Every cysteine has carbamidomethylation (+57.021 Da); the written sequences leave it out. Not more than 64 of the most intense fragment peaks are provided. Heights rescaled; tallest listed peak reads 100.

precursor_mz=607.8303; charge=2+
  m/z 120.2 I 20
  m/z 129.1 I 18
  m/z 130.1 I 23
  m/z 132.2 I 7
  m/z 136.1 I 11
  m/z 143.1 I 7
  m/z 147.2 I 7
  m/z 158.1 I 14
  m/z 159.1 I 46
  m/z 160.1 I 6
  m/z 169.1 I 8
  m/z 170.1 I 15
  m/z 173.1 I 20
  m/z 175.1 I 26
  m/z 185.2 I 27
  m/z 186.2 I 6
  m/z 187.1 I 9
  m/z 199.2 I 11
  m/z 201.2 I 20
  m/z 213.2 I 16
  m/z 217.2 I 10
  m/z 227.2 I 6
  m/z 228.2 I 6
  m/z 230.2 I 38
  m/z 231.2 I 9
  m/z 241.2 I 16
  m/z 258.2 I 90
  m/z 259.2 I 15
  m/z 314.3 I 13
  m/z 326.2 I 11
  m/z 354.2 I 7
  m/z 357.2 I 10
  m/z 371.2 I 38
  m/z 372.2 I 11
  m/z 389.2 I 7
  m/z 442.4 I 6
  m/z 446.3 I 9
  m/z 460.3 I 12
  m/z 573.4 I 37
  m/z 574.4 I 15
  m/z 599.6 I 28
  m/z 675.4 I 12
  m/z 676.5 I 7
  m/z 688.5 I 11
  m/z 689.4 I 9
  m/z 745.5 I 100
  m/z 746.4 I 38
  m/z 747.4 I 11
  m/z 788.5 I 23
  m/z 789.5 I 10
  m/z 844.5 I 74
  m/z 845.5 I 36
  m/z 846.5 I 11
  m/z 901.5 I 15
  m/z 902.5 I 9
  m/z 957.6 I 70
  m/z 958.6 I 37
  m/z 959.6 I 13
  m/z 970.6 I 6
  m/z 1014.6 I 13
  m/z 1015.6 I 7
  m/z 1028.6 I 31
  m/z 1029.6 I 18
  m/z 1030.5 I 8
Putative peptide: WALVGDLAVDR
How sure: 99%
Modifications: none | Formula: C55H87N15O16 | Error: +0.4 ppm | Bonds covered: 9 of 10 | Source protein: Neuroglian-like (A0A913YNL4) | Protein positions: 1107-1117 | Taxon: Exaiptasia diaphana | Measured neutral mass: 1213.646 Da | Residues whose order the peaks leave open: V9-D10
Peak identities:
m/z 158.1: y1-NH3
m/z 175.1: y1
m/z 230.2: a2
m/z 258.2: b2
m/z 354.2: b3-NH3
m/z 371.2: b3
m/z 389.2: y3
m/z 460.3: y4
m/z 573.4: y5
m/z 574.4: y5+i
m/z 688.5: y6
m/z 745.5: y7
m/z 746.4: y7+i
m/z 844.5: y8
m/z 845.5: y8+i
m/z 957.6: y9
m/z 958.6: y9+i
m/z 1028.6: y10
m/z 1029.6: y10+i

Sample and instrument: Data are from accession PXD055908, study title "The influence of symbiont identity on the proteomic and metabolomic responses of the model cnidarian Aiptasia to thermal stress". Organism: Exaiptasia diaphana. Conditions of this sample: material: host tissue fraction (symbionts removed). Protein cleavage by trypsin. Instrument: Orbitrap Fusion Lumos (fragmentation by HCD). The fragment scans are low resolution (about ±0.5 m/z).